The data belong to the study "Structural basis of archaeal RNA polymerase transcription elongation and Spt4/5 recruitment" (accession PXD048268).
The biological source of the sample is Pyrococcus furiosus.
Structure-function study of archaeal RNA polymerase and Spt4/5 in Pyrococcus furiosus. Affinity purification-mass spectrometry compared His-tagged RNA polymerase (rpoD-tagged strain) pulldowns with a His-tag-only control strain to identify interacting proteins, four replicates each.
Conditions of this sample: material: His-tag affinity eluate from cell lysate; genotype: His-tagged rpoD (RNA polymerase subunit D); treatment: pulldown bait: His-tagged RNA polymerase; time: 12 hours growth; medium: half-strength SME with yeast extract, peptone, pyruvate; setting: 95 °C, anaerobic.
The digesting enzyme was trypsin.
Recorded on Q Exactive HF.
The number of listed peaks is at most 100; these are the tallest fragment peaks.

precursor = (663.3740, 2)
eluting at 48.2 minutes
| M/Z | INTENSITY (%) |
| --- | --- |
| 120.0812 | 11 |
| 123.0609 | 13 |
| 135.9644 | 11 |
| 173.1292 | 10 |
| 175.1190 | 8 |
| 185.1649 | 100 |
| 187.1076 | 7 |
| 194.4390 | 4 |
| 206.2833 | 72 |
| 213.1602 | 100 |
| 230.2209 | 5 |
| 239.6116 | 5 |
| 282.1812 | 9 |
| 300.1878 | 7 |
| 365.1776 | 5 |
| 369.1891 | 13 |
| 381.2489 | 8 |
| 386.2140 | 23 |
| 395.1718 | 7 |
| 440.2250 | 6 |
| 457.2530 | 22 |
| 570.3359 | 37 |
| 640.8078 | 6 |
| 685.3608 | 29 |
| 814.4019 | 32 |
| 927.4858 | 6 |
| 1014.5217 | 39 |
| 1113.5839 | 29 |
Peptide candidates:
#1 VIVSIEDIAPNR | 99%
Mods: none
Molecular formula: C58H100N16O19
Calculated mass: 1324.7351 Da
Precursor error: -1.2 ppm
Protein's organism: Pyrococcus furiosus
Stretches of unproven order: V1-I2, P10-N11
Identified fragments: 175.1190 y1; 386.2140 y3; 457.2530 y4; 570.3359 y5; 685.3608 y6; 814.4019 y7; 927.4858 y8; 1014.5217 y9; 1113.5839 y10; 213.1602 b2; 369.1891 y3-NH3; 440.2250 y4-NH3; 381.2489 b4-H2O; 185.1649 a2; 187.1076 VS internal; 282.1812 IAP internal